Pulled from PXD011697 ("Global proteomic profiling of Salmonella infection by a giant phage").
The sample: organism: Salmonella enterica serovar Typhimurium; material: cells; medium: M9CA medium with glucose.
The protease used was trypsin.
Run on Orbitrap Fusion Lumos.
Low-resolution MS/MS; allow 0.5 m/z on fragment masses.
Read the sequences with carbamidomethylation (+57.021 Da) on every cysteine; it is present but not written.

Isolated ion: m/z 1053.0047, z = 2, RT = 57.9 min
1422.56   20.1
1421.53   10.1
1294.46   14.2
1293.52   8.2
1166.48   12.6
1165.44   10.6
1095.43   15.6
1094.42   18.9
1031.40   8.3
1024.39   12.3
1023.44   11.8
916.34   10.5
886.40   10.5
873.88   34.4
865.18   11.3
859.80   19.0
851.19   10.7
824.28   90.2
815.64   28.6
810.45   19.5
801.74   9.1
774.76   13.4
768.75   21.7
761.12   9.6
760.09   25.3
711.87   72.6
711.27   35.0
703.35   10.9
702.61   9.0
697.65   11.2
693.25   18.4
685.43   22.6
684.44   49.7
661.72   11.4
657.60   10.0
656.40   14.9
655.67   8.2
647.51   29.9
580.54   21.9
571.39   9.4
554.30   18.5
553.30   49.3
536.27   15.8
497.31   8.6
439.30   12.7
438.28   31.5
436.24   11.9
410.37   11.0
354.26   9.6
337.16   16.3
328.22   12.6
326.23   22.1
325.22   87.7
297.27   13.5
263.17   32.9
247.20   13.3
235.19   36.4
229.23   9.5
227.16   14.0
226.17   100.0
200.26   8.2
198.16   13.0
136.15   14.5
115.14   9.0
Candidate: VYAGNEHN[Deamidated]HAAQQPQVLDI
Probability: 50%
Alternatives: VYAGN[Deamidated]EHNHAAQQPQVLDI (prob. 45%)
Localization is not certain.
Observed mass: 2103.995 Da
Peak identities (first sequence): 136.15 = immonium Y, 229.23 = y2-H2O+, 235.19 = a2+, 247.20 = y2+, 263.17 = b2+, 647.51 = b12++, 684.44 = y6+, 685.43 = y6+ isotope, 711.27 = b13++, 760.09 = b14++, 824.28 = b15++, 873.88 = b16++, 886.40 = b8+, 1023.44 = b9+, 1094.42 = b10+, 1095.43 = b10+ isotope, 1165.44 = b11+, 1293.52 = b12+, 1421.53 = b13+